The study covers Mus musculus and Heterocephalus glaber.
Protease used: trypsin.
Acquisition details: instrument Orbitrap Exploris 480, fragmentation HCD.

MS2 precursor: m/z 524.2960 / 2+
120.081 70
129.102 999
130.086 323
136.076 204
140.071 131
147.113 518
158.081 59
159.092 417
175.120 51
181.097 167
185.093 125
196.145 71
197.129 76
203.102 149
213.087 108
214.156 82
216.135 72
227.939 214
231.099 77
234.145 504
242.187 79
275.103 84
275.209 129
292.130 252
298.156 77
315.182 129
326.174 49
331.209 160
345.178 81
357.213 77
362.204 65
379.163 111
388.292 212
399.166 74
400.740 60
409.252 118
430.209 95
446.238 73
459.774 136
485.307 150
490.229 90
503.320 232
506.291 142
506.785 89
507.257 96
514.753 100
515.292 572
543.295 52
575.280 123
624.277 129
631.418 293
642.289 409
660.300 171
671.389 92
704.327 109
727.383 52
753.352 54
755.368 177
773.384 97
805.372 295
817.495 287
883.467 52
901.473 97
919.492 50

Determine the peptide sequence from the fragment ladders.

Neutral mass 1046.577 Da (precursor m/z 524.2960, 2+).

y ions, from the C-terminus, starting at water plus a proton (19.018):
y1 147.113: +128.095 = K
y2 275.209: +128.096 = K
y3 388.292: +113.083 = L/I
y4 503.320: +115.028 = D
y5 631.418: +128.098 = K
y6 817.495: +186.077 = W
MH+ minus the last y ion: 230.09 = a gap (could be E + T, or M + V, in either order)

b ions read from the N-terminal end; the starting point is a proton (1.007):
b2 231.099: +230.092 = a gap (could be E + T, or M + V, in either order)
b(n) 660.300: +429.201 = residues not identified by this step
b(n) 773.384: +113.084 = L/I
b(n) 901.473: +128.089 = K
Gap between the last b ion and the whole peptide (MH+, less water): 128.10 = K

Combined: [gap 230.092]WKDLKK. These steps give only the mass of each gap. Read L as L or I.

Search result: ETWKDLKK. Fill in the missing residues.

Gap 230.092 -> ET (230.090)
Peptide mass: 1046.576 Da (calculated).

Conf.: 0.99
Peaks accounted for:
m/z 147.11: y1+
m/z 275.21: y2+
m/z 388.29: y3+
m/z 503.32: y4+
m/z 631.42: y5+
m/z 817.50: y6+
m/z 409.25: y6++
m/z 459.77: y7++
m/z 231.10: b2+
m/z 660.30: b5+
m/z 773.38: b6+
m/z 901.47: b7+
m/z 129.10: y1-H2O+
m/z 130.09: y1-NH3+
m/z 485.31: y4-H2O+
m/z 400.74: y6-NH3++
m/z 213.09: b2-H2O+
m/z 399.17: b3-H2O+
m/z 642.29: b5-H2O+
m/z 755.37: b6-H2O+
m/z 883.47: b7-H2O+
m/z 203.10: a2+
m/z 515.29: parent-H2O++
m/z 242.19: internal-LK
m/z 315.18: internal-WK
m/z 357.21: internal-KDL
m/z 430.21: internal-WKD
m/z 543.30: internal-WKDL
m/z 159.09: imm. W